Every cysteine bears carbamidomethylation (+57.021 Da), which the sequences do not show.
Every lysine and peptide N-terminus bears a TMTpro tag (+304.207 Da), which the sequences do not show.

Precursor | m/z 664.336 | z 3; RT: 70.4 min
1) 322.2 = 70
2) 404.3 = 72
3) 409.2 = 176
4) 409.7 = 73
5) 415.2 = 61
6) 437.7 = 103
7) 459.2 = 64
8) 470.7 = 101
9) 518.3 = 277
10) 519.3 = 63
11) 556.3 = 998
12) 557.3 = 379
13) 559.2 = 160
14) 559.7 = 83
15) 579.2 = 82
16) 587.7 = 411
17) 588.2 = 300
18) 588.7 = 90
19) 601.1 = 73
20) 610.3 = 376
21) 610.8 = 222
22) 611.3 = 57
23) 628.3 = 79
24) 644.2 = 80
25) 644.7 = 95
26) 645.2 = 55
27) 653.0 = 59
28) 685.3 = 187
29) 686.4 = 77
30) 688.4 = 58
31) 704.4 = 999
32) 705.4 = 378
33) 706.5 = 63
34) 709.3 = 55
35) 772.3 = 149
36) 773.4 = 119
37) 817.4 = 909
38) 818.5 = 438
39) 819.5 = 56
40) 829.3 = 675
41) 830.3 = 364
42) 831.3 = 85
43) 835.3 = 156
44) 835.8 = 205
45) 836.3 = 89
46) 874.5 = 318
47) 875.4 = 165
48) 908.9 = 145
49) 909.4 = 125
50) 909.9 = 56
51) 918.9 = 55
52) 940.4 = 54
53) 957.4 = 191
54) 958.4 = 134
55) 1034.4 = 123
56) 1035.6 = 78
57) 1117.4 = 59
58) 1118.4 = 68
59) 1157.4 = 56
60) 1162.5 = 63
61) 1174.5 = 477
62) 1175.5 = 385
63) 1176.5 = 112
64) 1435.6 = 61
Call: VNWIGCQGSEPHFR
Estimated confidence: 99%
Mods: only the fixed ones
Elemental formula: C82[13C]7H132N24[15N]2O24S
Calculated mass: 1989.9804 Da
Intensity explained: 81%
Backbone bonds with an ion: 13 of 13
Order taken from the database: none
Assignments: b3 at 704.4, y4 at 556.3, b4 at 817.4, y7 at 829.3, y10 at 1174.5, b4 13C at 818.5, y10++ at 587.7, y10 13C at 1175.5, y4 13C at 557.3, b3 13C at 705.4, b8++ at 610.3, y7 13C at 830.3, b5 at 874.5, b2 at 518.3, b12++ at 835.8, y8 at 957.4, y5 at 685.3, b4++ at 409.2, b5 13C at 875.4, y9++ at 559.2, y6 at 772.3, b13++ at 908.9, y8 13C at 958.4, b6 at 1034.4, b5++ at 437.7, y8-NH3++ or y8-H2O++ at 470.7, y10-NH3++ or y10-H2O++ at 579.2, y11++ at 644.2, b6 13C at 1035.6, b1 at 404.3, y2 at 322.2, y3 at 459.2, b7 at 1162.5, b2 13C at 519.3, y7++ at 415.2, b10 at 1435.6, y9 at 1117.4, b10-H2O++ at 709.3, y8-NH3 at 940.4

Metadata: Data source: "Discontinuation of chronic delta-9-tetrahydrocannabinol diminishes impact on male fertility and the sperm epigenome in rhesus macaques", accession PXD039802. The sample under study is from Macaca mulatta. Sample conditions: run type: fraction series; material: seminal fluid; mixed conditions: pre-THC, moderate THC, heavy THC and post-discontinuation samples plus pooled reference. The protease here was trypsin. Instrument used: Orbitrap Fusion. Low-resolution MS/MS; allow 0.5 m/z on fragment masses.